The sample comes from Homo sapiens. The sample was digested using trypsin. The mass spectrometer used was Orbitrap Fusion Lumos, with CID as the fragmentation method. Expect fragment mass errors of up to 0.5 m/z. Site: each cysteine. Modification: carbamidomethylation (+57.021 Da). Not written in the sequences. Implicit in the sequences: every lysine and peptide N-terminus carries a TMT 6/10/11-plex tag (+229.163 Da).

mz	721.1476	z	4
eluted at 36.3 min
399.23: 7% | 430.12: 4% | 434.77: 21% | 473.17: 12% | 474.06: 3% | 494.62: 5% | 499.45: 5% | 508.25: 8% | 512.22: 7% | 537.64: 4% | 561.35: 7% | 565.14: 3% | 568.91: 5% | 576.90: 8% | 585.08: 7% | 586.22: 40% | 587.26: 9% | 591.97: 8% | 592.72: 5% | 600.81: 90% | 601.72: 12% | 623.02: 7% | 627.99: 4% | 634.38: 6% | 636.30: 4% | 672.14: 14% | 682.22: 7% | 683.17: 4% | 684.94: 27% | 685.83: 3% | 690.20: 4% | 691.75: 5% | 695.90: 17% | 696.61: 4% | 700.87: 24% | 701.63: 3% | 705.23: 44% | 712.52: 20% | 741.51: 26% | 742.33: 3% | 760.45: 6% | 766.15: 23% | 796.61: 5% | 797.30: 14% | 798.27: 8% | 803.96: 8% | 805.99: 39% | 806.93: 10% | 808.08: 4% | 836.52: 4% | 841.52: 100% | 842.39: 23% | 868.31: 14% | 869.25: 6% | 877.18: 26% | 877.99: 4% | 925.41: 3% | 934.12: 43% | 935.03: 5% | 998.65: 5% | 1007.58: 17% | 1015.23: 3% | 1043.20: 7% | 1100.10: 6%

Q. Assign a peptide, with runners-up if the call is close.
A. QDLPNAM[Oxidation]NAAEITDKLGLHSLR - 0.99

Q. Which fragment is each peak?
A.
m/z 434.77: b_6²⁺
m/z 473.17: b_2
m/z 474.06: b_2 13C
m/z 512.22: y_4
m/z 576.90: y_8²⁺
m/z 586.22: b_3
m/z 587.26: b_3 13C
m/z 600.81: b_9²⁺
m/z 672.14: y_16³⁺
m/z 682.22: y_6
m/z 684.94: y_10²⁺
m/z 695.90: y_17³⁺
m/z 700.87: b_11²⁺
m/z 741.51: y_11²⁺
m/z 766.15: y_19³⁺
m/z 797.30: b_5
m/z 798.27: b_5 13C
m/z 803.96: y_20³⁺
m/z 805.99: y_12²⁺
m/z 841.52: y_13²⁺
m/z 868.31: b_6
m/z 869.25: b_6 13C
m/z 877.18: y_14²⁺
m/z 934.12: y_15²⁺
m/z 1007.58: y_16²⁺
m/z 1043.20: y_17²⁺
m/z 1100.10: y_18²⁺

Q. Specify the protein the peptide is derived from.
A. ADP-ribosylation factor 1 (ARF1, P84077), residues 128 to 149; the same sequence is also encoded elsewhere (other genes: 1).

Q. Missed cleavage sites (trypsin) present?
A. The number of missed sites is 1: after K15.

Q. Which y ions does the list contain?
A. y4, y6, y8, y10, y11, y12, y13, y14, y15, y16, y17, y18, y19 and y20.